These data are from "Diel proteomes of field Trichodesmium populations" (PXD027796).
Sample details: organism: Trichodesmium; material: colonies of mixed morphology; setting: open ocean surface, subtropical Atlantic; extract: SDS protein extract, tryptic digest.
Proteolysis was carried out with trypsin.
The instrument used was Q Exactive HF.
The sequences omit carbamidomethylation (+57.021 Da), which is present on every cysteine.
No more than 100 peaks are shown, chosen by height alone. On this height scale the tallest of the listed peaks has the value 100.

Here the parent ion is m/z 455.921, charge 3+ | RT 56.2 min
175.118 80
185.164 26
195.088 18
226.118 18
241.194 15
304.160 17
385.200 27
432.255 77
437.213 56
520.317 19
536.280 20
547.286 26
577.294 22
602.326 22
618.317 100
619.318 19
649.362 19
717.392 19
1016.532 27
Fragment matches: y1 +R = 175.12, y2 +E = 304.16, y3 +K = 432.26, y4 +D = 547.29, y5 +A = 618.32, y6 +V = 717.39, y9 +GLE = 1016.53, y10++ +H = 577.29, y10+++ = 385.20, b5 = 520.32, b6 +E = 649.36, a2 = 185.16, internal-HG = 195.09, internal-HGLE = 437.21, y5 iso1 = 619.32
Possible peptides: {"VLHGLEVADKER": 0.99}
Modified residues: none; Matched intensity: 88%; Bond coverage: 9 of 11; Order not fixed by the main ion series: V1-L2, G4-L5